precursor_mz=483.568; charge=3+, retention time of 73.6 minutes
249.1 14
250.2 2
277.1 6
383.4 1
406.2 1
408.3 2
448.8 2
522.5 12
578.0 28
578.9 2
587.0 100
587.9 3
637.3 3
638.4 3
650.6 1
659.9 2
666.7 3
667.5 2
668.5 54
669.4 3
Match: LYEFMKNDNFK
Est. probability: 0.99
Competing matches: -
Modified residues: none | Explained intensity: 88% | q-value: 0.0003 | Source protein: Chalcone-flavonone isomerase family protein (KIW84_066408, A0A9D5A8K2) | Location: 211-221 | Species: Pisum sativum | Observed mass: 1447.682 Da | Residues the ladder does not order: M5-K6, N7-K11
Fragment matches:
* 249.1 = a2
* 448.8 = y7 2+
* 522.5 = y8 2+
* 578.0 = y9-H2O 2+ or b9 2+
* 587.0 = y9 2+
* 637.3 = y5
* 668.5 = y10 2+

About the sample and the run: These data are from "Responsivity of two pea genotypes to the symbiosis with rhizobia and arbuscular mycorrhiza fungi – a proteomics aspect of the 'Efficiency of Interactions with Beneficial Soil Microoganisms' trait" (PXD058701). The sample was prepared from Lathyrus oleraceus. Sample details: strain: k-3358 (low responsive); material: root; treatment: non-inoculated control; time: 4 weeks growth; medium: non-sterile soil. The digesting enzyme was trypsin. The instrument in this experiment was LTQ Orbitrap; ions were fragmented by CID. Fragment tolerance: 0.5 m/z.